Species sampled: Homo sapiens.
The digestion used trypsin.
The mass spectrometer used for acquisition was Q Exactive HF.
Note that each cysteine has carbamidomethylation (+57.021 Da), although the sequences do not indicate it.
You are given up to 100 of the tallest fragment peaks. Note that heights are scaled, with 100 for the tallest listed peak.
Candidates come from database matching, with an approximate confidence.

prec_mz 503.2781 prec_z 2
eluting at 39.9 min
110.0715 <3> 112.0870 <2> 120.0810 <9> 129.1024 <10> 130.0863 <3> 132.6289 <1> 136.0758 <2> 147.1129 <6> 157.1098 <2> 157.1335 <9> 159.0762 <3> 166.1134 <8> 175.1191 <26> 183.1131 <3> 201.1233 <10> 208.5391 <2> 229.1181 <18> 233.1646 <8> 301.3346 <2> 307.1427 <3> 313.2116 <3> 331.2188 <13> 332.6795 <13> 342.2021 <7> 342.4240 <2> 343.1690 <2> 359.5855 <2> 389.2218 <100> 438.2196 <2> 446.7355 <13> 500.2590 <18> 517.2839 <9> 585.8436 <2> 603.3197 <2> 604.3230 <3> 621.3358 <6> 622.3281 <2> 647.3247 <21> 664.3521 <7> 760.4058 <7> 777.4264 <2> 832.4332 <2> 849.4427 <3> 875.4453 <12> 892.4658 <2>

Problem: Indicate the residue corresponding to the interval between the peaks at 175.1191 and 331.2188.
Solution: The observed gap, 156.0997, agrees with the residue mass of arginine (R), 156.1011.

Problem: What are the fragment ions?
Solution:
| m/z | ion |
|---|---|
| 175.1191 | y1 +R |
| 331.2188 | y2 +R |
| 517.2839 | y4 +GE |
| 664.3521 | y5 +F |
| 332.6795 | y5 2+ |
| 389.2218 | y6 2+ +L |
| 892.4658 | y7 +D |
| 446.7355 | y7 2+ |
| 229.1181 | b2 +LD |
| 342.2021 | b3 +L |
| 157.1098 | y1-H2O |
| 313.2116 | y2-H2O |
| 500.2590 | y4-NH3 |
| 647.3247 | y5-NH3 |
| 760.4058 | y6-NH3 |
| 438.2196 | y7-NH3 2+ |
| 201.1233 | a2 |
| 112.0870 | imm R-NH3 |
| 120.0810 | imm F |

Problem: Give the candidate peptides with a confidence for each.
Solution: LDLFGERR
How sure: 99%

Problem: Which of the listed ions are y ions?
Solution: y1, y2, y4, y5, y6 and y7.

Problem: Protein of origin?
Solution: Mitochondrial intermediate peptidase (MIPEP, Q99797), residues 56 to 63.

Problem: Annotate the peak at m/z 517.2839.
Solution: The annotation at m/z 517.2839 is y4, which stands for the last 4 residues (GERR), charge 1+.